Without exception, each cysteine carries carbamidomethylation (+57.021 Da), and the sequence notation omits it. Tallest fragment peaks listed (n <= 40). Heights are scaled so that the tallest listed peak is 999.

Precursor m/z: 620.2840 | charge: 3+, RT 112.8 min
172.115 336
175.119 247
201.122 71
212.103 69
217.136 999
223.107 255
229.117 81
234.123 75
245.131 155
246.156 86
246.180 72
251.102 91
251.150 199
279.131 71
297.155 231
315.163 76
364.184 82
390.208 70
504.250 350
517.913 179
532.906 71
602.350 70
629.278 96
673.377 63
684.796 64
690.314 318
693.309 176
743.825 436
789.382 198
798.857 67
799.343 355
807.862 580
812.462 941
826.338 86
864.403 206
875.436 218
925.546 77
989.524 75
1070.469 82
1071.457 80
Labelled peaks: 217.14 = a2; 807.86 = y15^2; 743.83 = y14^2; 799.34 = y15-NH3^2; 504.25 = y5; 690.31 = y7; 223.11 = LD[+21.9819]-CO internal; 175.12 = y1; 864.40 = y16^2; 789.38 = y8; 693.31 = y13^2; 245.13 = b2; 629.28 = y12^2; 251.10 = LD[+21.9819] internal; 246.16 = y2; 1070.47 = b9; 390.21 = y4; 798.86 = y15-H2O^2; 684.80 = y13-NH3^2
Assignment: MIQTQSMLDVADNSGAR plus a sodium ion in place of a proton (+21.982 Da), site not determined
Certainty: probable
Next best: none found
Protein match: Large ribosomal subunit protein uL14 (rplN, Q9HWE5)
Protein positions: 1-17
Observed mass: 1857.830 Da

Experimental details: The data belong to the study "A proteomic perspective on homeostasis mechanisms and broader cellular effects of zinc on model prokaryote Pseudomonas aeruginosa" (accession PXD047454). Species of origin: Pseudomonas aeruginosa PAO1. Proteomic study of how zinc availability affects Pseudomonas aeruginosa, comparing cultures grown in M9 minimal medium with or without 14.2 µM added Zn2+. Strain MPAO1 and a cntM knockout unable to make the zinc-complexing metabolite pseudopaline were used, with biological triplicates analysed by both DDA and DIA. Sample details: material: cells; medium: M9 minimal medium; time: 16 h (mid-log phase). Proteolytic enzyme: trypsin. Tandem mass spectra were obtained on Q Exactive.